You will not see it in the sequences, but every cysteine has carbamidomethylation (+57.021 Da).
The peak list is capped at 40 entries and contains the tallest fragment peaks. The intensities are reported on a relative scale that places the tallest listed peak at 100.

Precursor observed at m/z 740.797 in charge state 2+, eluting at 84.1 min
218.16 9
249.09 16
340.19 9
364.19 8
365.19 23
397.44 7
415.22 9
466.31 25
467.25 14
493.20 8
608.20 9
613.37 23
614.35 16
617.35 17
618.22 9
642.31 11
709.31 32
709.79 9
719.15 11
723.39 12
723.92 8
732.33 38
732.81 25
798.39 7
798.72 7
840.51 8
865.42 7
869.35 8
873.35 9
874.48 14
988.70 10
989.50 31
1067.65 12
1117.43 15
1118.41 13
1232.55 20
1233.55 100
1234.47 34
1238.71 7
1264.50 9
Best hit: TM[+15.9949]DEDEMFTFAK (99%)
Mods: oxidation on M2
Share of listed intensity explained: 26%
Cleavages seen: 8 of 11
Species: Prymnesium parvum
Observed mass: 1479.579 Da
Stretches of unproven order: T1-M2, E6-M7, A11-K12
What each peak is: 218.16: y2, 249.09: b2, 364.19: b3, 365.19: y3, 466.31: y4, 493.20: b4, 608.20: b5, 613.37: y5, 719.15: b6-H2O, 873.35: y7, 1117.43: y9, 1232.55: y10

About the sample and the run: The biological material was derived from Prymnesium parvum. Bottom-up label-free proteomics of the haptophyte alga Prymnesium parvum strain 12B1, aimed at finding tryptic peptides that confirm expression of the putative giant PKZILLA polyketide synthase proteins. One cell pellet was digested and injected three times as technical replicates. Proteins were subjected to digestion with trypsin. MS instrument: Orbitrap Fusion | fragmentation: CID. Fragment tolerance: 0.5 m/z.